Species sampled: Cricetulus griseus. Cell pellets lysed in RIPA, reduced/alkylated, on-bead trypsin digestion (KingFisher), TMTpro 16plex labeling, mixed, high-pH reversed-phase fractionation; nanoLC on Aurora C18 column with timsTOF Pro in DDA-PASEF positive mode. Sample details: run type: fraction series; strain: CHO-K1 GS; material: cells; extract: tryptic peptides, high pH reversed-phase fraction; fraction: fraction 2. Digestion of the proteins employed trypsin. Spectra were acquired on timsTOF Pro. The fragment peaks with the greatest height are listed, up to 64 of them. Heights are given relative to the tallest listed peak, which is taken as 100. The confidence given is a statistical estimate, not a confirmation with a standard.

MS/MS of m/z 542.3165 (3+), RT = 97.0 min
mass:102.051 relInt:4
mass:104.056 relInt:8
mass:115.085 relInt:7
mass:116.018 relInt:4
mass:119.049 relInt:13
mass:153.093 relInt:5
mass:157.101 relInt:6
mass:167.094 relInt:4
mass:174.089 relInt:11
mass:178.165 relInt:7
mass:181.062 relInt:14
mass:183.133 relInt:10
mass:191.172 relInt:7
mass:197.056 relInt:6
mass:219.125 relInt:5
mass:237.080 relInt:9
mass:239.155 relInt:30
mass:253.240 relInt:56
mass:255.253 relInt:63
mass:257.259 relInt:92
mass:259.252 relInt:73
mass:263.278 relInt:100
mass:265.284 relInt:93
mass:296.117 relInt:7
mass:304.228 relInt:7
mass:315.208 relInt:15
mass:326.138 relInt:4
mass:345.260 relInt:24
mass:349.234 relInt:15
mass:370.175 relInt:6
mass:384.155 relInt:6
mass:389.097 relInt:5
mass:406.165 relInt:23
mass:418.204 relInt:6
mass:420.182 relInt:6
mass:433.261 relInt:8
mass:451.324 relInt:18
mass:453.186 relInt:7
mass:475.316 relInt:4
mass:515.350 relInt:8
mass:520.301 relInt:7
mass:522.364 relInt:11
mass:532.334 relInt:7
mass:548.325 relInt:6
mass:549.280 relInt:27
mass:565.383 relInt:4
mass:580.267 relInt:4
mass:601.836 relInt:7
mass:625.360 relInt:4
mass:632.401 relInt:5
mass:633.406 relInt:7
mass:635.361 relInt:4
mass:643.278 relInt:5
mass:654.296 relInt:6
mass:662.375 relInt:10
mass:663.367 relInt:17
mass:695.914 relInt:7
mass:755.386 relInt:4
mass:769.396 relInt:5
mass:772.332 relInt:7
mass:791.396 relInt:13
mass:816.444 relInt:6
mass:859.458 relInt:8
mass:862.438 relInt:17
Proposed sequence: (+304.21)-EDLEALQAK(+304.21)
P(correct): 90%
Mods: a TMTpro tag on the N-terminus and a TMTpro tag on K9
Formula: C59[13C]14H123N13[15N]4O23
Calculated monoisotopic mass: 1623.9329 Da
Share of listed intensity explained: 10%
Bonds covered: 6 of 8
Fragment annotation: 451.324 is y1, 522.364 is y2, 549.280 is b2, 632.401 is y3-18, 662.375 is b3, 791.396 is b4, 862.438 is b5